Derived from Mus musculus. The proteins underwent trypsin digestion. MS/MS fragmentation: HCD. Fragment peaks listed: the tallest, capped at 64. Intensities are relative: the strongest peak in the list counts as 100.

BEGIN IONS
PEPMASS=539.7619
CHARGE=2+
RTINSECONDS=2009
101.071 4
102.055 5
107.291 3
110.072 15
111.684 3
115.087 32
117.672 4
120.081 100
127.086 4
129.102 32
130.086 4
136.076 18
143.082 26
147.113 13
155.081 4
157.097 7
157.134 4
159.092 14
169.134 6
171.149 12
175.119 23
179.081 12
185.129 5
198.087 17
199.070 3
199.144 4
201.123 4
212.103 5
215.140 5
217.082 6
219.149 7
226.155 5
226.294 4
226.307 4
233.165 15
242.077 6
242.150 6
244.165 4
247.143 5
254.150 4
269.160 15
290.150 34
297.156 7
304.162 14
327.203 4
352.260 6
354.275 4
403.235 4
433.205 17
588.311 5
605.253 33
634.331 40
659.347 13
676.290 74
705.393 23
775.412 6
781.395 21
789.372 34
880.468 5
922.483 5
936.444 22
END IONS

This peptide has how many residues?
9 amino acid residues.

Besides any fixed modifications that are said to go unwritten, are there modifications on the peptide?
Yes. The peptide carries the following: carbamylation on the N-terminus.

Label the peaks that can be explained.
m/z 175.119: y1+ +R
m/z 304.162: y2+ +E
m/z 433.205: y3+ +E
m/z 605.253: y5+ +GD
m/z 676.290: y6+ +A
m/z 789.372: y7+ +I
m/z 936.444: y8+ +F
m/z 143.082: b1+ +(carb)-V
m/z 290.150: b2+ +F
m/z 403.235: b3+ +I
m/z 115.087: a1+
m/z 157.134: IA-CO internal
m/z 185.129: IA internal
m/z 242.150: IAG internal
m/z 102.055: immonium E
m/z 120.081: immonium F

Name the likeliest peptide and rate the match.
- (carb)-VFIAGDEER, 85%

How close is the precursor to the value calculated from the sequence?
Calculated m/z: 539.7618; error: +0.1 ppm.

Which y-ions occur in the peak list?
y1, y2, y3, y5, y6, y7 and y8.

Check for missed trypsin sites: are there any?
No missed sites.

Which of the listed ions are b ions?
b1, b2 and b3.